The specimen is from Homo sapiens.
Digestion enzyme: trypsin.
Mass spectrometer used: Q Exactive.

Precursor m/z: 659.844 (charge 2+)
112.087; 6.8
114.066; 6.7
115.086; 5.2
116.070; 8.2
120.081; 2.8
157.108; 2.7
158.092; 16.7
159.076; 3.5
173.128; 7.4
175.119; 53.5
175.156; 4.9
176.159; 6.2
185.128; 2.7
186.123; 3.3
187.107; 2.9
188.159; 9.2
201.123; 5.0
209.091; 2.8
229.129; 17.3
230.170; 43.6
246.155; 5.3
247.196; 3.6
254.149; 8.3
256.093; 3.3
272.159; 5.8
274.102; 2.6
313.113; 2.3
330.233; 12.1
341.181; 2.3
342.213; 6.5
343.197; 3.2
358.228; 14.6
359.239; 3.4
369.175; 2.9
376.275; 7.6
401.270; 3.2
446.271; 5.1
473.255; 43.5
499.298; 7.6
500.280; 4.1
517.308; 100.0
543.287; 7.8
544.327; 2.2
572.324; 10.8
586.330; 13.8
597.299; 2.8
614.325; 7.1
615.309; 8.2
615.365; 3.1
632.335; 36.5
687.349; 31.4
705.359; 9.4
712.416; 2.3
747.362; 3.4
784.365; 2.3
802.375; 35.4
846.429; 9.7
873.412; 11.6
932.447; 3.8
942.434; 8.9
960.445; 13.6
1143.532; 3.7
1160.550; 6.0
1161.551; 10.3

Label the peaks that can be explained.
immonium R-NH3 at 112.087, y1-H2O at 157.108, y1-NH3 at 158.092, int. AS at 159.076, int. SL-CO at 173.128, y1 at 175.119, int. LA at 185.128, int. SL at 201.123, y2-NH3 at 229.129, tag ion at 230.170, y2 at 246.155, int. ASL-H2O at 254.149, int. N[Deamidated]AS-H2O at 256.093, int. ASL at 272.159, int. N[Deamidated]AS at 274.102, a1 at 330.233, y3-NH3 at 342.213, int. ASLA at 343.197, b1 at 358.228, y3 at 359.239, y4 at 446.271, b2 at 473.255, y5-H2O at 499.298, y5-NH3 at 500.280, y5 at 517.308, a3 at 544.327, b3 at 572.324, y6-H2O at 614.325, y6-NH3 at 615.309, y6 at 632.335, b4 at 687.349, y7 at 747.362, b5-H2O at 784.365, b5 at 802.375, y8 at 846.429, b6 at 873.412, a7 at 932.447, b7-H2O at 942.434, b7 at 960.445

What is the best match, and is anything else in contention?
[TMT6plex]-QDVDN[Deamidated]ASLAR (prob. 0.99)